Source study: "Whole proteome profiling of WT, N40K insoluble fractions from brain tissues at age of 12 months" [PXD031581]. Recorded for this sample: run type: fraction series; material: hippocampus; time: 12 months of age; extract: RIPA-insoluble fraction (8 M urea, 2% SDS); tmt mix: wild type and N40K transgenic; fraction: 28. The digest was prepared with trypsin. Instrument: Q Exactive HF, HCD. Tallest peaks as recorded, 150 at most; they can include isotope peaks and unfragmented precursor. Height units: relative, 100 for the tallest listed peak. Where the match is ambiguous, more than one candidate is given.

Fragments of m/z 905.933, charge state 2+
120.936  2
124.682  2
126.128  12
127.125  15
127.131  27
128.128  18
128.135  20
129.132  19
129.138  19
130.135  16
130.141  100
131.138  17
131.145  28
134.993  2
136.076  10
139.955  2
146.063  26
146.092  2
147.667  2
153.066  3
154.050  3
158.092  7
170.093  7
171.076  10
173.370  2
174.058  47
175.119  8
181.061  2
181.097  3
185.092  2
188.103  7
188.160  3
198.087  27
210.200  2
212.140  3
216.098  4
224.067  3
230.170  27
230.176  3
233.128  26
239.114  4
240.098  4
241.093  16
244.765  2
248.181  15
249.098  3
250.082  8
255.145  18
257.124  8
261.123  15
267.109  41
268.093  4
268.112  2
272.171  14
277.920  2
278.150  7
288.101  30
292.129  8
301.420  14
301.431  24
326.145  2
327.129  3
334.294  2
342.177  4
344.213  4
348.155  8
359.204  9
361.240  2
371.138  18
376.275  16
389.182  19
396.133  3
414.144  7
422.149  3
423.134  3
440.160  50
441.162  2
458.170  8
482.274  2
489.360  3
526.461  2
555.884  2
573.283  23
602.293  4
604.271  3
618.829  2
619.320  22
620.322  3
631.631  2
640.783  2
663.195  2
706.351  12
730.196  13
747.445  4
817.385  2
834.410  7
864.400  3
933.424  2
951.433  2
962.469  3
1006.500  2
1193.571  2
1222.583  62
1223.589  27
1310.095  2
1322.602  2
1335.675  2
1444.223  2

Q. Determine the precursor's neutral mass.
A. The calculation (m/z − 1.00728) × 2 returns 1809.851 Da.

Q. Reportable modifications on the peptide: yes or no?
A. Yes, acetylation on the N-terminus.

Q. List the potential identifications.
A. (ac)-MNTSIPYQQSPYSPR 90%

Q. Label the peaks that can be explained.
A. 126.13 (reporter) | 127.13 (reporter) | 127.13 (reporter) | 128.13 (reporter) | 128.14 (reporter) | 129.13 (reporter) | 129.14 (reporter) | 130.14 (reporter) | 130.14 (reporter) | 131.14 (reporter) | 131.15 (reporter) | 136.08 (imm(Y)) | 146.06 (a1) | 158.09 (y1-NH3) | 174.06 (b1) | 175.12 (y1) | 255.15 (y2-NH3) | 272.17 (y2) | 288.10 (b2) | 342.18 (y3-NH3) | 348.16 (int SPY) | 359.20 (y3) | 371.14 (b3-H2O) | 389.18 (int PYQ) | 458.17 (b4-H2O) | 602.29 (y5-NH3) | 604.27 (int PYQQS) | 619.32 (y5) | 620.32 (y5 13C) | 706.35 (y6) | 817.39 (y7-NH3) | 834.41 (y7) | 962.47 (y8) | 1222.58 (y10) | 1223.59 (y10 13C) | 1335.68 (y11)
Likely interfering peptide: (tmt)-NNDYQSIEELK(tmt) [z=2] - 376.28 (y1) | 489.36 (y2) | 573.28 (b3) | 747.45 (y4) | 864.40 (b5) | 951.43 (b6) | 1322.60 (b9)